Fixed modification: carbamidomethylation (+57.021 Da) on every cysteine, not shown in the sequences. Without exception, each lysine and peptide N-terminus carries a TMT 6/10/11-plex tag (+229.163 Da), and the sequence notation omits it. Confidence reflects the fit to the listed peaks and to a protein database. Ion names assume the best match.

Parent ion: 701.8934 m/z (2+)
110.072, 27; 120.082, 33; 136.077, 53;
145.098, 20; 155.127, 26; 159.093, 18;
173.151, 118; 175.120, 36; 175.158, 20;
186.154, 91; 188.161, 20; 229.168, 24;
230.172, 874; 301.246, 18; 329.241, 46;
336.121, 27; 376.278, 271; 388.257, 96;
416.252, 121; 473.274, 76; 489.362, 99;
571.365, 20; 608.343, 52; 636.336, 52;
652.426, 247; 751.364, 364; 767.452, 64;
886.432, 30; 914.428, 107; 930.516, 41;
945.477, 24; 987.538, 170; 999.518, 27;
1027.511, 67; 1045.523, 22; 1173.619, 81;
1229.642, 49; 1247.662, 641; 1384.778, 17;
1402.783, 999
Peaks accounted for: 136.077 [imm Y], 159.093 [imm W], 230.172 [intact tag], 336.121 [int(GYD)], 376.278 [y1], 388.257 [a1], 416.252 [b1], 473.274 [b2], 489.362 [y2], 608.343 [a3], 636.336 [b3], 652.426 [y3], 751.364 [b4], 767.452 [y4], 886.432 [a5], 914.428 [b5], 930.516 [y5], 987.538 [y6], 999.518 [a6], 1027.511 [b6], 1402.783 [prec]
Rank 1: WGYDYLK
How sure: almost certain, 99%
PTMs: only the fixed ones; Share of listed intensity explained: 74%; Bonds covered: 6 of 6; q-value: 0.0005; Protein match: Cytochrome c oxidase subunit 2 (ctaC, Q0KES8); Location: 142-148; Residues whose order the peaks leave open: none

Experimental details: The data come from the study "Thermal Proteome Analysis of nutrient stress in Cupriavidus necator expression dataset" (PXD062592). Derived from Cupriavidus necator H16. The proteins had been digested by trypsin. For these measurements the instrument was Q Exactive. Fragment m/z values are singly charged equivalents where a charge could be assigned, and as recorded otherwise.